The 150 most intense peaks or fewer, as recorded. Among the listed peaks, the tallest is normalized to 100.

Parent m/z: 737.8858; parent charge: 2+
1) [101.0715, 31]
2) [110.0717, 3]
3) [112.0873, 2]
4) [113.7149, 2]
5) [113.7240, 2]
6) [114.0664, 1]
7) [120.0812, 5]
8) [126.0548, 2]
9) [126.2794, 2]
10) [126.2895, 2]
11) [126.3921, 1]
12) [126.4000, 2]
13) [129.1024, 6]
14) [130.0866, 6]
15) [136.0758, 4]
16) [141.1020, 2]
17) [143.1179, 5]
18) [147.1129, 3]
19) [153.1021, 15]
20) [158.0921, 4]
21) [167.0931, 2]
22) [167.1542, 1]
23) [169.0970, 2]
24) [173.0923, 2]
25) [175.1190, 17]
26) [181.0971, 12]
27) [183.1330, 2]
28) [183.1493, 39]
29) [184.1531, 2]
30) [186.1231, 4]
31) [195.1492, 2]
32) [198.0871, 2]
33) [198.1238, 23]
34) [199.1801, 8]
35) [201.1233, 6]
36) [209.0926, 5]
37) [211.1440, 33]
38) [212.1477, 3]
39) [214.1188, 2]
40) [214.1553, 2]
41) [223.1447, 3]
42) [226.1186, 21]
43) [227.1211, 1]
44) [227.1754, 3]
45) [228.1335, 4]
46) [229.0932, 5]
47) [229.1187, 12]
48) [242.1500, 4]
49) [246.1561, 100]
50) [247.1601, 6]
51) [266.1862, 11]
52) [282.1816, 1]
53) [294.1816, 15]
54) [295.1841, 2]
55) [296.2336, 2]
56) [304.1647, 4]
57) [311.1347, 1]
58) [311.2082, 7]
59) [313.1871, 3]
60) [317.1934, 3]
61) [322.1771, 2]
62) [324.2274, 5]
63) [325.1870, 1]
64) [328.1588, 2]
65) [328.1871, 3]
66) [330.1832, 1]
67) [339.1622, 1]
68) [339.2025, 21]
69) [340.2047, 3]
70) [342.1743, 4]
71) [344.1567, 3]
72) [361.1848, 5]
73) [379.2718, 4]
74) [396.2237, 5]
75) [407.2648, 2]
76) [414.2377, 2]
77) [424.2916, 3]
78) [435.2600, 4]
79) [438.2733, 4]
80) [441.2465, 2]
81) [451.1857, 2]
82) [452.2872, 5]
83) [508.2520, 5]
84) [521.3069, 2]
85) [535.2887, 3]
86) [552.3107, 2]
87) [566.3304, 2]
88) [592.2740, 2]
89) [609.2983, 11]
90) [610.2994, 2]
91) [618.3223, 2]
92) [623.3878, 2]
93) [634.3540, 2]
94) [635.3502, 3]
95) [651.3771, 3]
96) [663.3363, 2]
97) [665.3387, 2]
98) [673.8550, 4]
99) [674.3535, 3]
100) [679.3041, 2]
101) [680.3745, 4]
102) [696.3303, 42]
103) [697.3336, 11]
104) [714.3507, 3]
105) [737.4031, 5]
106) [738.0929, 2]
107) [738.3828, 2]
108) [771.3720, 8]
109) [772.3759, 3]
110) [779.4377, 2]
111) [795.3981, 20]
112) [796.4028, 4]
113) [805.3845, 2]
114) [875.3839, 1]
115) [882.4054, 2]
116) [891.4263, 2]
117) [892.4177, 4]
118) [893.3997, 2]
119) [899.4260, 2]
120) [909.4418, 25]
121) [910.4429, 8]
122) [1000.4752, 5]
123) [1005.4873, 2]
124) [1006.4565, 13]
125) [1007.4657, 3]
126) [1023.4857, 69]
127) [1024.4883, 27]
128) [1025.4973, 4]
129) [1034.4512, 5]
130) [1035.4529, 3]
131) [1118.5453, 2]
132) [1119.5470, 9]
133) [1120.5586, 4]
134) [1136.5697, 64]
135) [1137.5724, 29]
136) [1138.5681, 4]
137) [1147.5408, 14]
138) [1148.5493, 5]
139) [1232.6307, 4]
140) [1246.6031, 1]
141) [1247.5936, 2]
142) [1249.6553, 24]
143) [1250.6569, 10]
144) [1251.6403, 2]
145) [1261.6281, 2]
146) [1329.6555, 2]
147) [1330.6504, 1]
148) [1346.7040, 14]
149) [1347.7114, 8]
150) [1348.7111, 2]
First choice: [+57.0215]-APIINNVSTFDAR (0.70)
Neutral mass: 1473.757 Da
Assigned peaks: 246.1561 y2, 1023.4857 y9, 1136.5697 y10, 696.3303 y6, 183.1493 internal PI-CO, 211.1440 internal PI, 101.0715 a1, 1137.5724 y10 isotope, 1024.4883 y9 isotope, 909.4418 y8, 1249.6553 y11, 198.1238 a2, 339.2025 b3, 226.1186 b2, 795.3981 y7, 175.1190 y1, 1346.7040 y12, 1006.4565 y9-NH3, 697.3336 y6 isotope, 609.2983 y5, 1250.6569 y11 isotope, 1119.5470 y10-NH3, 199.1801 internal II-CO, 910.4429 y8 isotope, 1347.7114 y12 isotope, 311.2082 a3, 247.1601 y2 isotope, 324.2274 internal PII, 361.1848 y3, 120.0812 immonium F, 508.2520 y4, 229.0932 internal NN, 452.2872 b4, 796.4028 y7 isotope, 158.0921 y1-NH3, 1025.4973 y9 2nd isotope, 438.2733 internal PIIN, 680.3745 b6, 673.8550 y12²⁺, 892.4177 y8-NH3, 1138.5681 y10 2nd isotope, 186.1231 internal NV-CO, 1232.6307 y11-NH3, 342.1743 internal INN, 1120.5586 y10-NH3 isotope, 228.1335 internal IN, 1007.4657 y9-NH3 isotope, 674.3535 y12²⁺ isotope, 424.2916 a4, 340.2047 b3 isotope, 227.1754 internal II, 212.1477 internal PI isotope, 344.1567 y3-NH3, 184.1531 internal PI-CO isotope, 328.1588 internal NNV, 566.3304 b5, 214.1188 internal NV, 552.3107 internal PIINN, 679.3041 y6-NH3, 779.4377 b7, 665.3387 y12-NH3²⁺, 592.2740 y5-NH3, 610.2994 y5 isotope, 112.0873 immonium R-NH3, 1348.7111 y12 2nd isotope, 441.2465 internal INNV, 891.4263 y8-H2O, 451.1857 internal STFD, 227.1211 b2 isotope

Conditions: Sample origin: Methylomonas sp. Recorded for this sample: strain: DH-1; material: cells; medium: nitrate mineral salts medium with 20% methane. enzyme=trypsin. MS2 spectra: HCD, acquired on Q Exactive Plus.